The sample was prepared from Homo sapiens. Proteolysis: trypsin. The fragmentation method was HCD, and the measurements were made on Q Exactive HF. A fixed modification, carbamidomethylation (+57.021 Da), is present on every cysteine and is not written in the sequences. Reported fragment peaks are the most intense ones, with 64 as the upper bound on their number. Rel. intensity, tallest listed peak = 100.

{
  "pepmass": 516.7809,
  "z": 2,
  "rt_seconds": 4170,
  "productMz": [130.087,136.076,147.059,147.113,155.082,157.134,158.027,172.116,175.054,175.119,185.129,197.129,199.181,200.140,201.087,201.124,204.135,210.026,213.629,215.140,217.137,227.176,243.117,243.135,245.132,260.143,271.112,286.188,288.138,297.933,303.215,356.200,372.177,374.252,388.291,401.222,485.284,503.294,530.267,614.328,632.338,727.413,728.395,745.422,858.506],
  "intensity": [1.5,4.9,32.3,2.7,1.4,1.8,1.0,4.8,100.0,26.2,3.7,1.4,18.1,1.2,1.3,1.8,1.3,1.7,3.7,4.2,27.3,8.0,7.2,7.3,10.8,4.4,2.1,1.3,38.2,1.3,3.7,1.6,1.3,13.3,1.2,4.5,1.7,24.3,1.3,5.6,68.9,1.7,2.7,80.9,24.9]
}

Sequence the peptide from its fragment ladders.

With m/z 516.7809 and charge 2+, the precursor has a neutral mass of 1031.547 Da.

Reading from the C-terminal end, the y series starts at water plus a proton (19.018):
y1 175.119: +156.101 = R
y2 303.215: +128.096 = K
y3 374.252: +71.037 = A
y4 503.294: +129.042 = E
y5 632.338: +129.044 = E
y6 745.422: +113.084 = L/I
y7 858.506: +113.084 = L/I
Taking the last y ion from MH+ leaves 174.05 = tentatively S + S

b fragments, read from the N-terminus, starting with one proton (1.007):
b 175.054: +174.047 = tentatively S + S
b 288.138: +113.084 = L/I
b 401.222: +113.084 = L/I
b 530.267: +129.045 = E

From these steps alone: [174.047 Da]LLEEAKR. Each L may be isoleucine.

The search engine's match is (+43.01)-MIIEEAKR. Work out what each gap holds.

The gap of 174.047 is (+43.01)-M, calculated 174.046.
Total: 1031.543 Da calculated, 1031.547 Da from the precursor.

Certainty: fairly high
Peak assignments:
b1 175.054
y6 745.422
y5 632.338
b2 288.138
a1 147.059
y1 175.119
y7 858.506
y4 503.294
int. II-CO 199.181
y3 374.252
int. II 227.176
int. IE 243.135
y5-H2O 614.328
b3 401.222
a2 260.143
int. IE-CO 215.140
y2 303.215
y6-NH3 728.395
y6-H2O 727.413
y4-H2O 485.284
int. IEE 372.177
b4 530.267
y2-NH3 286.188
int. EA 201.087
int. AK 200.140